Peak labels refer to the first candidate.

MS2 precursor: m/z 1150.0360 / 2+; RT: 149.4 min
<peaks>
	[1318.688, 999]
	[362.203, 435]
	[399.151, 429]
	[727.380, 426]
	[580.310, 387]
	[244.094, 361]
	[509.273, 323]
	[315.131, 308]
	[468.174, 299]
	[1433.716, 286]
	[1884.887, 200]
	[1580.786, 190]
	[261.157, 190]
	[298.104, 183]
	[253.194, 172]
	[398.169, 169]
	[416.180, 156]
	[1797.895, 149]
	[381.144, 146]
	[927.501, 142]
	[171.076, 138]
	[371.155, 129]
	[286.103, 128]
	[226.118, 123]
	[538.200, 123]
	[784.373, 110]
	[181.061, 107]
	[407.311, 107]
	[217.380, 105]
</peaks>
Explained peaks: b2 at 244.094 | y2 at 261.157 | b3-NH3 at 298.104 | b3 at 315.131 | y3 at 362.203 | b4-H2O at 398.169 | b4-NH3 at 399.151 | b4 at 416.180 | y4 at 509.273 | y5 at 580.310 | y6 at 727.380 | y8 at 927.501 | y11 at 1318.688 | y12 at 1433.716 | y13 at 1580.786
Top hit: QDATSSEFDPFFSLFAFTNK
Est. probability: 99%
Molecular formula: C107H147N23O34
Calculated monoisotopic mass: 2298.0481 Da
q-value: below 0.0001
Protein: Elongator complex protein 2 (Elp2, Q91WG4)
Protein's organism: Mus musculus

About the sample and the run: The material is from Mus musculus. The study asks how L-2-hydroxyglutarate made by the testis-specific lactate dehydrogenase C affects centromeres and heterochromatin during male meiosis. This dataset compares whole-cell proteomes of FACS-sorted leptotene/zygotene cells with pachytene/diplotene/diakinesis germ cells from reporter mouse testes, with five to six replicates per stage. Cleavage enzyme: trypsin. Instrument and fragmentation method: Q Exactive Plus, HCD.